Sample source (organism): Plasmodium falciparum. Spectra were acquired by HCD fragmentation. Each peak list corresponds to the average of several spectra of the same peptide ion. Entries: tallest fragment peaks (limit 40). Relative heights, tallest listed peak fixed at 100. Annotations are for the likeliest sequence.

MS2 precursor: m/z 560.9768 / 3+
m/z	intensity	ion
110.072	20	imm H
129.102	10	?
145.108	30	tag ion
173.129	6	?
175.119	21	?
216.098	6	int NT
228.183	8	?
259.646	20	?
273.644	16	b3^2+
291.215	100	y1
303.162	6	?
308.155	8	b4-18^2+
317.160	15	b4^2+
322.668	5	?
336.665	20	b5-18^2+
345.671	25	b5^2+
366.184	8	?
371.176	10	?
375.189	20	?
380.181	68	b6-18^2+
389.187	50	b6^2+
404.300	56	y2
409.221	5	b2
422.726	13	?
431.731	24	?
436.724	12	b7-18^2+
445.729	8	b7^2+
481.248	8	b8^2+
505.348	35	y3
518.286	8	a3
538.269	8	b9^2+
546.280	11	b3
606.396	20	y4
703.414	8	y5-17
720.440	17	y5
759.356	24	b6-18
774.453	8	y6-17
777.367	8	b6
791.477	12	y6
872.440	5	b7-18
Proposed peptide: (+144.10)-YTHSGSIANTTLK(+144.10)
Probability: 0.99
Calculated mass: 1679.9086 Da | Bonds covered: 11 of 12 | Residues the ladder does not order: Y1-T2